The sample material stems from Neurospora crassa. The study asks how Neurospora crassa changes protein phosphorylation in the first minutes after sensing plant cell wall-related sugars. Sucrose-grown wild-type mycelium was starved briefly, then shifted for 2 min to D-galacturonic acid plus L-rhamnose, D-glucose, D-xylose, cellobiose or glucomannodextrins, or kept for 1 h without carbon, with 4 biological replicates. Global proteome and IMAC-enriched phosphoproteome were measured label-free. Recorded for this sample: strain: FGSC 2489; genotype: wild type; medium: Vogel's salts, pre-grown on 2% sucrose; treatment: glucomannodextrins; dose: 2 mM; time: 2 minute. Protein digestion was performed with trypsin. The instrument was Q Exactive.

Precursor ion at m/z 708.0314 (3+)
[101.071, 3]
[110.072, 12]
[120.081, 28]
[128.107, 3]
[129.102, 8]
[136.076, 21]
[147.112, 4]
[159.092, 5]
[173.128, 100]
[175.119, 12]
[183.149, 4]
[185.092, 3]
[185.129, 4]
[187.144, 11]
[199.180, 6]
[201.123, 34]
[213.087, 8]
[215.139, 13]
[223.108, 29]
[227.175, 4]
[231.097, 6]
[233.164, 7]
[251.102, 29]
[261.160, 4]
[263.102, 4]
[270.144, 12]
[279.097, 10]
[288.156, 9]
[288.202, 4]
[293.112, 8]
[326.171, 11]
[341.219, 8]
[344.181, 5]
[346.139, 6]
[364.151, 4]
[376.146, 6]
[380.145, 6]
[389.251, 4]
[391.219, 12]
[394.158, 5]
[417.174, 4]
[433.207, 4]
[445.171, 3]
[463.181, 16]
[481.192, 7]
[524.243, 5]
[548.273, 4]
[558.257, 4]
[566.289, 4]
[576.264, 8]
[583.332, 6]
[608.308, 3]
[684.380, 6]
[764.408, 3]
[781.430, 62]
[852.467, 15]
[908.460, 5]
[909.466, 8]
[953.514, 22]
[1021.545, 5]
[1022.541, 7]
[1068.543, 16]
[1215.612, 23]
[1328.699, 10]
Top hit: SLSYETIIFDTAPTGHTLR, 0.99
Modified residues: none
Mass error: -0.9 ppm
Explained intensity: 83%
Cleavages seen: 13 of 18
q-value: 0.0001
Source protein: ATPase get3 (get3, Q870U4)
Location: 148-166
Species: Neurospora crassa
Residues whose order the peaks leave open: S1-L2, Y4-I7, G15-H16
Assignments:
  110.072 H immonium
  120.081 F immonium
  136.076 Y immonium
  173.128 a_2
  175.119 y_1
  187.144 int. TI-CO
  199.180 int. II-CO
  201.123 b_2
  213.087 int. ET-H2O
  215.139 int. TI
  223.108 int. SY-CO
  227.175 int. II
  231.097 int. ET
  233.164 int. IF-CO
  251.102 int. SY
  261.160 int. IF
  263.102 int. FD
  270.144 b_3-H2O
  288.156 b_3
  288.202 y_2
  293.112 int. YE
  326.171 int. ETI-H2O
  344.181 int. ETI
  346.139 int. FDT-H2O
  364.151 int. FDT
  380.145 int. SYE
  389.251 y_3
  391.219 y_7²⁺
  394.158 int. YET
  433.207 b_4-H2O
  481.192 int. SYET
  583.332 y_5
  608.308 y_11²⁺
  684.380 y_6
  764.408 y_7-NH3
  781.430 y_7
  852.467 y_8
  909.466 y_16-NH3²⁺
  953.514 y_9
  1068.543 y_10
  1215.612 y_11
  1328.699 y_12